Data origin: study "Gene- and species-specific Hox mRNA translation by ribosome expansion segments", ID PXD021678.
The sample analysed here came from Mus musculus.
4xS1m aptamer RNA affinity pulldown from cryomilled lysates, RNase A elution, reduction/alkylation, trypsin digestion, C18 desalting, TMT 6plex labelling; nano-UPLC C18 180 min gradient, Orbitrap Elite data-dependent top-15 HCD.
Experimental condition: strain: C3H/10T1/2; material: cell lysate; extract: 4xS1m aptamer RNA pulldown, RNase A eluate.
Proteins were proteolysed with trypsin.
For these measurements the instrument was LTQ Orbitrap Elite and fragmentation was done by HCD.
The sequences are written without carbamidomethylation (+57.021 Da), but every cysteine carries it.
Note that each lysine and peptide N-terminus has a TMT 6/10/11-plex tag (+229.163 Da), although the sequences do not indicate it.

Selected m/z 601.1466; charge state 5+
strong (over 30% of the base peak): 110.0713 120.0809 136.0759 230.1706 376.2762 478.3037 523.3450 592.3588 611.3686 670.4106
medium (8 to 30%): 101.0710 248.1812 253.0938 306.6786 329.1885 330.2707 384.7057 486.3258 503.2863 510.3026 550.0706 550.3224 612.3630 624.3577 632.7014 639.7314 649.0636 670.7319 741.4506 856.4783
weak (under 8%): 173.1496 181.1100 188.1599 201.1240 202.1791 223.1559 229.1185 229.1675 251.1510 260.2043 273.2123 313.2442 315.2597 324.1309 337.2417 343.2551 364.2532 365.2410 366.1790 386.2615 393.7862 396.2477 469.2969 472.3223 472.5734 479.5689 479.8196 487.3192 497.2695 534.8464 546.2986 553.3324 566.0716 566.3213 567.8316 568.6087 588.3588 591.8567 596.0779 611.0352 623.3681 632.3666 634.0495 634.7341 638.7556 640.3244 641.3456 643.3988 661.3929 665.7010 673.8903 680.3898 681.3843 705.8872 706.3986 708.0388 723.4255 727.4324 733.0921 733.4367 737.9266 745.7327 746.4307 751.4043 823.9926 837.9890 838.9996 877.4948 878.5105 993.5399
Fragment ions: y1 376.2762 | y2 523.3450 | y3 670.4106 | y4 741.4506 | y5 856.4783 | y6 993.5399 | y6²⁺ 497.2695 | b3²⁺ 396.2477 | b5²⁺ 510.3026 | b7²⁺ 624.3577 | b8²⁺ 705.8872 | b10³⁺ 632.7014 | internal ID-CO 201.1240 | internal LH-CO 223.1559 | internal ID 229.1185 | internal LH 251.1510 | internal HD 253.0938 | internal HDA 324.1309 | internal LHD 366.1790 | internal QK 486.3258 | internal GKID 643.3988 | immonium Q 101.0710 | immonium H 110.0713 | immonium F 120.0809 | immonium Y 136.0759 | tag ion 230.1706
Putative peptide: M[Oxidation]GKIDIDYQKLHDAFFK
Est. probability: 0.99
Precursor mass error: +1.6 ppm
Backbone bonds with an ion: 11 of 16
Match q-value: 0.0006
Protein: Splicing factor 3B subunit 2 (Sf3b2, Q3UJB0)
Protein positions: 544-560
Order taken from the database: M1-K3, I4-D5, I6-D7, Q9-K10